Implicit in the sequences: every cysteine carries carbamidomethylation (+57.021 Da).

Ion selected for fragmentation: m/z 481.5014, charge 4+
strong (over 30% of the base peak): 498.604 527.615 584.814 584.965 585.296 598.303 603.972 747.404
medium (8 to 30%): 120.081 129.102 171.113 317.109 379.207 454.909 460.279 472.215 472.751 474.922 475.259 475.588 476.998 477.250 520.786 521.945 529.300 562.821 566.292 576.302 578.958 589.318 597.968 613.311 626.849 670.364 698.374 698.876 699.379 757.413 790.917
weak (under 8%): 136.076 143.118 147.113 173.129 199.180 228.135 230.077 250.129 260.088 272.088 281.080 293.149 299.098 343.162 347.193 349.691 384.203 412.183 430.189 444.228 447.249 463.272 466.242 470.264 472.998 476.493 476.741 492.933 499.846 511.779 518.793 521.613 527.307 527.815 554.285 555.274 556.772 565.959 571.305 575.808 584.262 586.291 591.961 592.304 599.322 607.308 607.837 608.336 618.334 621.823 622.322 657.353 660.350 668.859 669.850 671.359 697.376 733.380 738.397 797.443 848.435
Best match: LGGDSPGSQAQKVIICHR [99%]
Mods: only the fixed ones; Molecular formula: C80H135N27O26S; Calculated mass: 1921.9792 Da; Error: -1.4 ppm; Order not fixed by the main ion series: C16-R18
Interpreted peaks: 472.22 y3; 585.30 y4; 293.15 y4 2+; 698.37 y5; 349.69 y5 2+; 797.44 y6; 463.27 y7 2+; 527.31 y8 2+; 562.82 y9 2+; 626.85 y10 2+; 670.36 y11 2+; 447.25 y11 3+; 698.88 y12 2+; 747.40 y13 2+; 498.60 y13 3+; 790.92 y14 2+; 527.62 y14 3+; 848.44 y15 2+; 565.96 y15 3+; 584.97 y16 3+; 603.97 y17 3+; 171.11 b2; 228.14 b3; 343.16 b4; 430.19 b5; 584.26 b7; 613.31 b13 2+; 669.85 b14 2+; 518.79 y8-NH3 2+; 618.33 y10-NH3 2+; 738.40 y13-H2O 2+; 412.18 b5-H2O; 143.12 a2; 477.00 prec-H2O 4+; 477.25 prec-NH3 4+; 230.08 internal GGD; 260.09 internal GDS; 317.11 internal GGDS; 699.38 y12 2+ isotope

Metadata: The sample: run type: standard. Fragmentation used: HCD. These are synthetic peptides, not a digest.